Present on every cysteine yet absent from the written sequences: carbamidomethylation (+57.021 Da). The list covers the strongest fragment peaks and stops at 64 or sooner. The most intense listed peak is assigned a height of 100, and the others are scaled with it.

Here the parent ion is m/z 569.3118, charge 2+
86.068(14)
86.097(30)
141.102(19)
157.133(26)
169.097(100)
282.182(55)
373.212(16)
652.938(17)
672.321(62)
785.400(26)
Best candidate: ALPALPDSPEK - likely; or APLALPDSPEK - unlikely
The peaks leave doubt about the order of one residue pair.
Ion assignments (best match):
86.10,imm. L/I
141.10,PA-CO internal
157.13,a2+
169.10,PA internal
282.18,b3+
373.21,y3+
672.32,y6+
785.40,y7+

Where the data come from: Sampled organism(s): Microbacterium sp. Sample conditions: strain: Viu2A. Proteolysis was carried out with trypsin. Source instrument: Q Exactive HF.